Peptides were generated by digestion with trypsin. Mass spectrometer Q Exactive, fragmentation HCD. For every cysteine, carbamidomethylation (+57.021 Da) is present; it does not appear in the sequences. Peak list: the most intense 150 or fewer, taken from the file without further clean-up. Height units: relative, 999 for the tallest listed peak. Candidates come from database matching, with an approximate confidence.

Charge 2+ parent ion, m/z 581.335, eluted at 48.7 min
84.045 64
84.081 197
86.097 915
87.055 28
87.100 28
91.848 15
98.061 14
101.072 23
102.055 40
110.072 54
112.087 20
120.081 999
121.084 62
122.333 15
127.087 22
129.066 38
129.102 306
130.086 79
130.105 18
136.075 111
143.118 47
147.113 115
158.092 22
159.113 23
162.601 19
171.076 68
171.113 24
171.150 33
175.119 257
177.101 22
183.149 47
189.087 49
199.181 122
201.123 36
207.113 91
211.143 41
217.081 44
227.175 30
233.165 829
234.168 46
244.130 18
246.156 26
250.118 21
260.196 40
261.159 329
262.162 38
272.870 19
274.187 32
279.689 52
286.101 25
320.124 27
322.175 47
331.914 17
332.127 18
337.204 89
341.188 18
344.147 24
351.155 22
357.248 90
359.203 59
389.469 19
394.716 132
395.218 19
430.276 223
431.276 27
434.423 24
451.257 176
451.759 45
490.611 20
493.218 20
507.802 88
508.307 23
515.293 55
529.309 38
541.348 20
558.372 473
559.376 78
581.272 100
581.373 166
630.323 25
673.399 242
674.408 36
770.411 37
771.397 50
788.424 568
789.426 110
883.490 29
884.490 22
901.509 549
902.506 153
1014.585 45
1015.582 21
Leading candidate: FLIDDKGVVR, 0.99
Modified residues: none
Calculated mass: 1160.6554 Da
Explained intensity: 75%
Cleavages seen: 8 of 9
Termini: one end was not made by the enzyme
Explained peaks:
- y1, 175.119
- y2, 274.187
- y4, 430.276
- y5, 558.372
- y5^2, 279.689
- y6, 673.399
- y6^2, 337.204
- y7, 788.424
- y7^2, 394.716
- y8, 901.509
- y8^2, 451.257
- y9, 1014.585
- y9^2, 507.802
- b2, 261.159
- y1-NH3, 158.092
- y5-NH3, 541.348
- y7-H2O, 770.411
- y8-H2O, 883.490
- b7-H2O, 771.397
- a2, 233.165
- int. LI-CO, 199.181
- int. LI, 227.175
- int. DK, 244.130
- int. IDD, 344.147
- imm K-NH3, 84.081
- imm L/I, 86.097
- imm R-NH3, 112.087
- imm F, 120.081
- imm L/I M+1, 87.100
- imm F M+1, 121.084
- a2 M+1, 234.168
- b2 M+1, 262.162
- y7^2 M+1, 395.218
- y4 M+1, 431.276
- y8^2 M+1, 451.759
- y9^2 M+1, 508.307
- y5 M+1, 559.376
- y6 M+1, 674.408
- y7 M+1, 789.426
- y8-H2O M+1, 884.490
- y8 M+1, 902.506
- y9 M+1, 1015.582